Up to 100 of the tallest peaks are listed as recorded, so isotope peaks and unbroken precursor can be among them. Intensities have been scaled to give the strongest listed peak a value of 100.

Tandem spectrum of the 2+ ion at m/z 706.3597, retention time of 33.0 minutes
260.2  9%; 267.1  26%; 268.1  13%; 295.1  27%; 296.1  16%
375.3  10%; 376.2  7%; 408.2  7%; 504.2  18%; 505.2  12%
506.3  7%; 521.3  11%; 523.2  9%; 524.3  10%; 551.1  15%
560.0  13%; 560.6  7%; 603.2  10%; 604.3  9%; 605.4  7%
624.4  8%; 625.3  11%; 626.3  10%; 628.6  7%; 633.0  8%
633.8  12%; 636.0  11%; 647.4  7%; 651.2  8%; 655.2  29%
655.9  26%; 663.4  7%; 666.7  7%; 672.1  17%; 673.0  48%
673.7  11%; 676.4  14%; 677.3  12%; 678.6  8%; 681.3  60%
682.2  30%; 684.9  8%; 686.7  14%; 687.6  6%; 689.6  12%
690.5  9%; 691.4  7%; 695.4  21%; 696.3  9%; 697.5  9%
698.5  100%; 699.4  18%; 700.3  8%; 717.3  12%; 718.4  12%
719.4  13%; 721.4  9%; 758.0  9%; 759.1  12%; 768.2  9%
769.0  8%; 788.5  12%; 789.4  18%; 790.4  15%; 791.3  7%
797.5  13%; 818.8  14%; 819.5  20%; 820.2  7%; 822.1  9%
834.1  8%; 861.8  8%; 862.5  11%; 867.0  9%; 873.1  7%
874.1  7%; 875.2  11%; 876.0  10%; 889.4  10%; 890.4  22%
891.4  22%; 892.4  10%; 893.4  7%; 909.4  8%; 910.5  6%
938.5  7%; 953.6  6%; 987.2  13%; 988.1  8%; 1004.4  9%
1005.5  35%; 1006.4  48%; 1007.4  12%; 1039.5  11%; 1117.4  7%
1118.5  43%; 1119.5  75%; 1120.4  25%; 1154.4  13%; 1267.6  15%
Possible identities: {"FFLDTANVEDIK": "near certain"}
Modifications: none | Mass error: +1.2 ppm | Explained intensity: 16% | Bond coverage: 10 of 11 | Source protein: Probable transaldolase (tal, A0A6N3B3T4) | Neutral mass: 1410.705 Da
Peaks accounted for: 260.2: y2, 375.3: y3, 504.2: y4, 603.2: y5, 717.3: y6, 788.5: y7, 889.4: y8, 1004.4: y9, 1117.4: y10, 633.0: y11++, 295.1: b2, 408.2: b3, 523.2: b4, 624.4: b5, 695.4: b6, 890.4: b8-H2O, 267.1: a2, 697.5: p-H2O++, 696.3: b6 isotope

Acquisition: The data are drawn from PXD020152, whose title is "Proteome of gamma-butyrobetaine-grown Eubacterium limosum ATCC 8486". The sample derives from Eubacterium limosum. Conditions of this sample: strain: ATCC 8486; genome: CP019962.1; material: cells; treatment: gamma-butyrobetaine as growth substrate; dose: 50 mM; medium: defined anaerobic low salt medium. Protease: trypsin. Acquisition instrument: Orbitrap Fusion. MS2 resolution: low (0.5 m/z tolerance).